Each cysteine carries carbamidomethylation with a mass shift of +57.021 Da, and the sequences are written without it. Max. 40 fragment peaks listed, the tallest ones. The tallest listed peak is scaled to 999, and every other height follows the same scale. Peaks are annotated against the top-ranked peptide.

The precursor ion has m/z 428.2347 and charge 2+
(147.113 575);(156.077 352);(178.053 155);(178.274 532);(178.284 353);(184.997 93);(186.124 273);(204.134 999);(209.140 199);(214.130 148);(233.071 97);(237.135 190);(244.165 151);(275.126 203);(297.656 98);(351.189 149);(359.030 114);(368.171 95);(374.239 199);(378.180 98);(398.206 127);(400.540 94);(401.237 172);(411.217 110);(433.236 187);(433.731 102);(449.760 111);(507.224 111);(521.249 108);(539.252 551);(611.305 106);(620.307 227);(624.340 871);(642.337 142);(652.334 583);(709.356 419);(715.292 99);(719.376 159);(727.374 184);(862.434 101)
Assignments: 147.113 = y1; 204.134 = y2; 374.239 = y4; 642.337 = y6; 214.130 = b2; 351.189 = b3; 539.252 = b5; 652.334 = b6; 709.356 = b7; 186.124 = y2-H2O; 624.340 = a6
Likeliest peptide: GRHMGIGK, confident, 99%
Mods: none; Elemental formula: C35H62N14O9S; Precursor error: +0.4 ppm; Intensity explained: 51%; Source protein: Large ribosomal subunit protein eL19 (RPL19, P84098); Species: Homo sapiens; Observed mass: 854.455 Da

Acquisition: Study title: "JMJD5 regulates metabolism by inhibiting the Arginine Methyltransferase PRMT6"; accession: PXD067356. Organisms in this study: Homo sapiens and Mus musculus. Sample details: genotype: JMJD5 catalytically dead mutant. Digestion enzyme: trypsin. Recorded with HCD fragmentation (instrument: Orbitrap Fusion Lumos).